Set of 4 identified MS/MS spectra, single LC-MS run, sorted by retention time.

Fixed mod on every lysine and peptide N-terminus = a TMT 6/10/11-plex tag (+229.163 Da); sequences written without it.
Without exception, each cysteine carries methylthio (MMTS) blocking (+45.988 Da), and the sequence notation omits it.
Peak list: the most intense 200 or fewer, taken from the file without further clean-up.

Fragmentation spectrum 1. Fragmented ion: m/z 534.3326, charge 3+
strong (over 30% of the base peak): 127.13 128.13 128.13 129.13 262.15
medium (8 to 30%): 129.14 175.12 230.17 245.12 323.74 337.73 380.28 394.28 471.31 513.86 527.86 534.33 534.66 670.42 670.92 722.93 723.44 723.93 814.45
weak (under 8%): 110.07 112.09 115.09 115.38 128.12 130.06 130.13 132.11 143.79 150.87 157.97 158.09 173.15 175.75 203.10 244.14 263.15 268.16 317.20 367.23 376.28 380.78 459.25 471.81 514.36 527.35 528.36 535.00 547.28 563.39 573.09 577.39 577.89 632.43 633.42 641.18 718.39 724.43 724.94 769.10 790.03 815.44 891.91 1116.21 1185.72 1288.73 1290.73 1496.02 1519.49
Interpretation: SKLPGIVADSR
Probability: 99%
Modified residues: only the fixed ones | Mass error: +2.9 ppm | Explained intensity: 78% | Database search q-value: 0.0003 | Neutral mass: 1599.976 Da | Order not shown by the fragments: P4-G5, A8-D9
Fragment ions: [(175.12, "y1"), (262.15, "y2"), (547.28, "y5"), (814.45, "y8"), (317.20, "b1"), (337.73, "b2(2+)"), (394.28, "b3(2+)"), (471.31, "b5(2+)"), (527.86, "b6(2+)"), (577.39, "b7(2+)"), (670.42, "b9(2+)"), (158.09, "y1-NH3"), (244.14, "y2-H2O"), (245.12, "y2-NH3"), (534.33, "prec(3+)"), (268.16, "int. LPG"), (367.23, "int. PGIV"), (112.09, "R-NH3 immonium"), (230.17, "intact tag"), (127.13, "reporter"), (128.12, "reporter"), (128.13, "reporter"), (128.13, "reporter"), (129.13, "reporter"), (129.14, "reporter"), (130.13, "reporter"), (263.15, "y2 isotope"), (471.81, "b5(2+) isotope"), (528.36, "b6(2+) isotope"), (534.66, "prec(3+) isotope"), (535.00, "prec(3+) 2nd isotope"), (577.89, "b7(2+) isotope"), (670.92, "b9(2+) isotope"), (815.44, "y8 isotope")]

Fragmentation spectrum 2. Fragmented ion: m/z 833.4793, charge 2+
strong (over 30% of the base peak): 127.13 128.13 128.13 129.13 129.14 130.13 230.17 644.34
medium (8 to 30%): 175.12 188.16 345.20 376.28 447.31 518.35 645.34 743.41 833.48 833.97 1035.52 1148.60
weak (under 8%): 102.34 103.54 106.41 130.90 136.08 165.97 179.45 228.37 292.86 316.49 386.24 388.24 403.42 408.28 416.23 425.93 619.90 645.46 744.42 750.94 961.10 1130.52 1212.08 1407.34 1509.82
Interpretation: DALDVYELAAK
Probability: 99%
Modified residues: only the fixed ones | Mass error: +3.0 ppm | Explained intensity: 82% | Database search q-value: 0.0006 | Neutral mass: 1664.944 Da | Order not shown by the fragments: L3-D4, Y6-E7
Fragment ions: [(376.28, "y1"), (447.31, "y2"), (518.35, "y3"), (345.20, "b1"), (416.23, "b2"), (644.34, "b4"), (743.41, "b5"), (1035.52, "b7"), (1148.60, "b8"), (388.24, "a2"), (833.48, "prec(2+)"), (136.08, "Y immonium"), (230.17, "intact tag"), (127.13, "reporter"), (128.13, "reporter"), (128.13, "reporter"), (129.13, "reporter"), (129.14, "reporter"), (130.13, "reporter"), (645.34, "b4 isotope"), (744.42, "b5 isotope"), (833.97, "prec(2+) isotope")]

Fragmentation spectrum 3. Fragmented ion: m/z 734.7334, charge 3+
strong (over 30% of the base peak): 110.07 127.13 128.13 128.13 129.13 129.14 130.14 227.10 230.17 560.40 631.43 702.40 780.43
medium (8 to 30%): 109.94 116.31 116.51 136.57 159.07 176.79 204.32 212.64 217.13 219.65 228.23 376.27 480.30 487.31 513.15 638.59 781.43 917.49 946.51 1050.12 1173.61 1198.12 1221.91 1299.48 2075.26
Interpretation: GISSQPFPELHCAALK
Probability: 99%
Modified residues: only the fixed ones | Mass error: +1.9 ppm | Explained intensity: 71% | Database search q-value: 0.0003 | Neutral mass: 2201.178 Da | Order not shown by the fragments: G1-S3, S4-Q5, P6-F7, P8-L10, A14-L15
Fragment ions: [(376.27, "y1"), (560.40, "y3"), (631.43, "y4"), (780.43, "y5"), (917.49, "y6"), (487.31, "b3"), (702.40, "b5"), (946.51, "b7"), (227.10, "int. PE"), (110.07, "H immonium"), (230.17, "intact tag"), (127.13, "reporter"), (128.13, "reporter"), (128.13, "reporter"), (129.13, "reporter"), (129.14, "reporter"), (130.14, "reporter"), (781.43, "y5 isotope")]

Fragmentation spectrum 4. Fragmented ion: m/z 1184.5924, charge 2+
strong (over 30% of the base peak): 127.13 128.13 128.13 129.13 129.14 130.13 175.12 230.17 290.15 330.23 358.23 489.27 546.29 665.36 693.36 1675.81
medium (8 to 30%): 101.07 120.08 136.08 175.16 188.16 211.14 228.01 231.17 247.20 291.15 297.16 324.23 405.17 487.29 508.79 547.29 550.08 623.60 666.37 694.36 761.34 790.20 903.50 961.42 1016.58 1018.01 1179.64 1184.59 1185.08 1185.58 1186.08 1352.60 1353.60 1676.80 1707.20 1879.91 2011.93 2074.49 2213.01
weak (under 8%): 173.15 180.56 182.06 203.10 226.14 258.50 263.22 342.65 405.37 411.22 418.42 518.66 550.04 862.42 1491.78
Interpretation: QMGFPLIYVEAEQVEDDR
Probability: 99%
Modified residues: only the fixed ones | Mass error: +3.5 ppm | Explained intensity: 86% | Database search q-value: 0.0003 | Neutral mass: 2367.170 Da | Order not shown by the fragments: P5-L6, V9-E10, A11-E12, Q13-E15
Fragment ions: [(175.12, "y1"), (290.15, "y2"), (405.17, "y3"), (761.34, "y6"), (961.42, "y8"), (1352.60, "y11"), (1675.81, "y14"), (1879.91, "y16"), (358.23, "b1"), (489.27, "b2"), (546.29, "b3"), (693.36, "b4"), (903.50, "b6"), (1016.58, "b7"), (1179.64, "b8"), (330.23, "a1"), (665.36, "a4"), (1184.59, "prec(2+)"), (211.14, "int. PL"), (324.23, "int. PLI"), (487.29, "int. PLIY"), (101.07, "Q immonium"), (120.08, "F immonium"), (136.08, "Y immonium"), (230.17, "intact tag"), (127.13, "reporter"), (128.13, "reporter"), (128.13, "reporter"), (129.13, "reporter"), (129.14, "reporter"), (130.13, "reporter"), (231.17, "intact tag isotope"), (291.15, "y2 isotope"), (547.29, "b3 isotope"), (666.37, "a4 isotope"), (694.36, "b4 isotope"), (1185.08, "prec(2+) isotope"), (1185.58, "prec(2+) 2nd isotope"), (1186.08, "prec(2+) 3rd isotope"), (1353.60, "y11 isotope"), (1676.80, "y14 isotope")]

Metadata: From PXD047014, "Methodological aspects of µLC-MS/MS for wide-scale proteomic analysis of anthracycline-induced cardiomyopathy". The sample was obtained from Oryctolagus cuniculus. The study tests whether microflow LC-MS/MS can replace nanoflow LC-MS/MS for deep TMT-based proteomics, applied to rabbit left ventricular myocardium from severe daunorubicin-induced cardiomyopathy. Three daunorubicin-treated and three saline control rabbits were TMT-labelled, pooled, and analysed after 1D or 2D (high-pH fractionation) separation. Experimental condition: strain: New Zealand White; material: left ventricular myocardium; tmt channels: daunorubicin-treated and saline control, 3 animals each. Protein digestion was performed with trypsin. Precursors were fragmented using HCD; instrument: Q Exactive.